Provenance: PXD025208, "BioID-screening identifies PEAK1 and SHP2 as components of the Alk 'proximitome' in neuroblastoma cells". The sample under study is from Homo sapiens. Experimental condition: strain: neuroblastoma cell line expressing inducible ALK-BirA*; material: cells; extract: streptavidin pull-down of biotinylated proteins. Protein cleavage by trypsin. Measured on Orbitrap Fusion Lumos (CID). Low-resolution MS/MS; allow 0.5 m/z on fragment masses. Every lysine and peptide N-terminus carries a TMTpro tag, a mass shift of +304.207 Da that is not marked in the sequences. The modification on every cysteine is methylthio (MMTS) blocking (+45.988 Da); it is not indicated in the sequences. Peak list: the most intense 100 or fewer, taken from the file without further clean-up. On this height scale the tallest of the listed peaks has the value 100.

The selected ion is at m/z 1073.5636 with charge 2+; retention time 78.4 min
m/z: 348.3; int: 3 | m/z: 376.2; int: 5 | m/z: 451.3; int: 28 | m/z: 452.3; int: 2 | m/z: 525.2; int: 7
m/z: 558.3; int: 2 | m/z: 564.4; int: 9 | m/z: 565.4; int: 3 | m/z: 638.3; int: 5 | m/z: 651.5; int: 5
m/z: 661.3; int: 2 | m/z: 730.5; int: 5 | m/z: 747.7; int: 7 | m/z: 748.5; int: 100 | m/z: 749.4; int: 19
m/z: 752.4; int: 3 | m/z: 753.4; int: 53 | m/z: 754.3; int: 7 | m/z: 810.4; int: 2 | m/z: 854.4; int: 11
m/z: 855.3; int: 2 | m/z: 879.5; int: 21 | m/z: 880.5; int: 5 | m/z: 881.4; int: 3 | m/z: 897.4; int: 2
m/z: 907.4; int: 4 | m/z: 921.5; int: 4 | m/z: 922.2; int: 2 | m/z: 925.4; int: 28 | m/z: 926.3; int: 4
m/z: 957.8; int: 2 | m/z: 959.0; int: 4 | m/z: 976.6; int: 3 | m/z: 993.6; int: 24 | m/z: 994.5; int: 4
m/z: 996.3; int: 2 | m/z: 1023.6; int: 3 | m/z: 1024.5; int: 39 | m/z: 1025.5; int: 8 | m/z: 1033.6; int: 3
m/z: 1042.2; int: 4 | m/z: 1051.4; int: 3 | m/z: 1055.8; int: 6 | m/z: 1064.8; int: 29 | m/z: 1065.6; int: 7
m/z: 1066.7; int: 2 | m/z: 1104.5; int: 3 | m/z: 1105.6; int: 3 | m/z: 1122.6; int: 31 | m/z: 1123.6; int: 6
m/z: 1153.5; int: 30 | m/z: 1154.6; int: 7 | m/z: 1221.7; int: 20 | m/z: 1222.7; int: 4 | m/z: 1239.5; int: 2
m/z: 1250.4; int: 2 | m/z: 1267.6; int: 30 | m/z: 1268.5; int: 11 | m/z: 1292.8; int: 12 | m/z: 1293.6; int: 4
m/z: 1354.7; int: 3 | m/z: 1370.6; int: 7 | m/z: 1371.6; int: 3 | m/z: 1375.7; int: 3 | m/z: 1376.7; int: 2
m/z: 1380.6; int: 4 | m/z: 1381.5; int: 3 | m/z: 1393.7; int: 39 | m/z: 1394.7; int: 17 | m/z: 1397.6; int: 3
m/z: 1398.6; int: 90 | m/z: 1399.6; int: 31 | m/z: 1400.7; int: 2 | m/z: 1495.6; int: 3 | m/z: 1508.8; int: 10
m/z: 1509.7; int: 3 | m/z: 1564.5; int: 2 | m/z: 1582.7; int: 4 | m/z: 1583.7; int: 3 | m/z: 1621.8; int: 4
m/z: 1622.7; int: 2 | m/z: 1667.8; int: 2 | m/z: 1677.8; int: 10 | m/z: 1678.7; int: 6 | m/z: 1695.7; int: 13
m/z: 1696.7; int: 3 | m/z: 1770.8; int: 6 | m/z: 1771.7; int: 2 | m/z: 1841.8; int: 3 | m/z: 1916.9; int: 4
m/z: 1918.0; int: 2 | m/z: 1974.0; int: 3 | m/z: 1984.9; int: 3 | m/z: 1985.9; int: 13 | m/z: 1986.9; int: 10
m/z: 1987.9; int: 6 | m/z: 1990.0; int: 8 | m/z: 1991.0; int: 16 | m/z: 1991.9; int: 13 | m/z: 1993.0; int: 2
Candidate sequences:
#1 ACLDTAVENMPSLK: 99%
PTMs: only the fixed ones
Formula: C79[13C]14H158N18[15N]4O28S3
Precursor mass error: -0.1 ppm
Bonds covered: 13 of 13
Source protein: Fatty acid synthase (FASN, P49327)
Residues: 1226-1239
Measured neutral mass: 2145.113 Da
Residues the ladder does not order: none
Peak identities:
* 348.3 = a1
* 376.2 = b1
* 451.3 = y1
* 452.3 = y1 isotope
* 525.2 = b2
* 564.4 = y2
* 565.4 = y2 isotope
* 638.3 = b3
* 651.5 = y3
* 730.5 = y4-H2O
* 748.5 = y4
* 749.4 = y4 isotope
* 753.4 = b4
* 754.3 = b4 isotope
* 854.4 = b5
* 855.3 = b5 isotope
* 879.5 = y5
* 880.5 = y5 isotope
* 897.4 = a6
* 907.4 = b6-H2O
* 925.4 = b6
* 926.3 = b6 isotope
* 976.6 = y6-NH3
* 993.6 = y6
* 994.5 = y6 isotope
* 1024.5 = b7
* 1025.5 = b7 isotope
* 1064.8 = p-H2O++
* 1104.5 = y7-H2O
* 1122.6 = y7
* 1123.6 = y7 isotope
* 1153.5 = b8
* 1154.6 = b8 isotope
* 1221.7 = y8
* 1222.7 = y8 isotope
* 1239.5 = a9
* 1267.6 = b9
* 1268.5 = b9 isotope
* 1292.8 = y9
* 1293.6 = y9 isotope
* 1370.6 = a10
* 1375.7 = y10-H2O
* 1380.6 = b10-H2O
* 1393.7 = y10
* 1394.7 = y10 isotope
* 1398.6 = b10
* 1399.6 = b10 isotope
* 1495.6 = b11
* 1508.8 = y11
* 1509.7 = y11 isotope
* 1582.7 = b12
* 1583.7 = b12 isotope
* 1621.8 = y12
* 1622.7 = y12 isotope
* 1677.8 = b13-H2O
* 1695.7 = b13
* 1696.7 = b13 isotope
* 1770.8 = y13
* 1771.7 = y13 isotope